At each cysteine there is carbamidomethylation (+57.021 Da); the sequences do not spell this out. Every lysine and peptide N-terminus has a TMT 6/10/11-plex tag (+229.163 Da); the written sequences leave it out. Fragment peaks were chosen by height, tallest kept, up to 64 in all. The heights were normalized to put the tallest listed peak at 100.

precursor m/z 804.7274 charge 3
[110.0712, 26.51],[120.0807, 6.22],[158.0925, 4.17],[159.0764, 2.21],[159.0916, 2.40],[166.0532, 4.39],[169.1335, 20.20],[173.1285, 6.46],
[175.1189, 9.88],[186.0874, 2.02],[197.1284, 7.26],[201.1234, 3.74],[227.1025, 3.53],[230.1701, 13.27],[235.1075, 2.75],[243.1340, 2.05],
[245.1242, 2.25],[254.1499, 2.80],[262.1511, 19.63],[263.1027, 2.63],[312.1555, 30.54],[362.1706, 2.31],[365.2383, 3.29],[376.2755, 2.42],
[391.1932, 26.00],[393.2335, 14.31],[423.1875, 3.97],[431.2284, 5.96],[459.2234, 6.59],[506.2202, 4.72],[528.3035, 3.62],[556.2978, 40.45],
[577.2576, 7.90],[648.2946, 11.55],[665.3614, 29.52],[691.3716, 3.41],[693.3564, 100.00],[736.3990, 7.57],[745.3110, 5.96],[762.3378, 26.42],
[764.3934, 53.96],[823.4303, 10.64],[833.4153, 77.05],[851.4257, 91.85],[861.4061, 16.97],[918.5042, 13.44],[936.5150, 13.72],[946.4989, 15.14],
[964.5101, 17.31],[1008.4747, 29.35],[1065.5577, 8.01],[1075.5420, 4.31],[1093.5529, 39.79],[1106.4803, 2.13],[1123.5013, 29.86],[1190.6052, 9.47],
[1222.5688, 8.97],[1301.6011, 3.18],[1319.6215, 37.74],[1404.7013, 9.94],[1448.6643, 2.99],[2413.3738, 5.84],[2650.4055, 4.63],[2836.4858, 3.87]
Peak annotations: b3 (693.36); b5 (851.43); b5-H2O (833.42); b4 (764.39); b2 (556.30); b7 (1093.55); y12 (1319.62); int PVD (312.16); y10 (1123.50); a3 (665.36); y9 (1008.47); Imm-H (110.07); y7 (762.34); y3 (391.19); int PV-CO (169.13); y2 (262.15); b6 (964.51); y8 (861.41); b6-H2O (946.50); b1 (393.23); a6 (936.52); intact tag (230.17); y6 (648.29); a5 (823.43); b10 (1404.70); y1 (175.12); b8 (1190.61); y11 (1222.57); a7 (1065.56); y5 (577.26); a4 (736.40); int PV (197.13); int PVDF (459.22); int SL-CO (173.13); Imm-F (120.08); y7-NH3 (745.31); y4 (506.22); b7-H2O (1075.54); y1-NH3 (158.09); int SL (201.12); a2 (528.30); int EP (227.10); a1 (365.24); y12-H2O (1301.60); y13 (1448.66); int DF-CO (235.11); int DF (263.10); int VDF (362.17); y2-NH3 (245.12); int AS (159.08); y10-NH3 (1106.48); int LE (243.13); int NA (186.09)
Leading candidate: YYHASLEPVDFVNAADESR
Probability correct: 99%
Modified residues: only the fixed ones; Explained intensity: 95%; Backbone bonds with an ion: 18 of 18; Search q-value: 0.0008; Source protein: Serpin B13 (SERPINB13, Q9UIV8); Observed mass: 2411.160 Da; Stretches of unproven order: none

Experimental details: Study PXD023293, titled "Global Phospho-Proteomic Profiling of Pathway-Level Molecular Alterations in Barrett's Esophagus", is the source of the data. The sample material stems from Homo sapiens. Recorded for this sample: material: esophageal biopsy; multiplexed: Barrett's esophagus, paired adjacent normal and non-Barrett's control biopsies. Digestion enzyme: trypsin. The spectra were recorded on Q Exactive HF-X. The peak lists were processed by MaxQuant, which moves fragments of known charge to their 1+ m/z.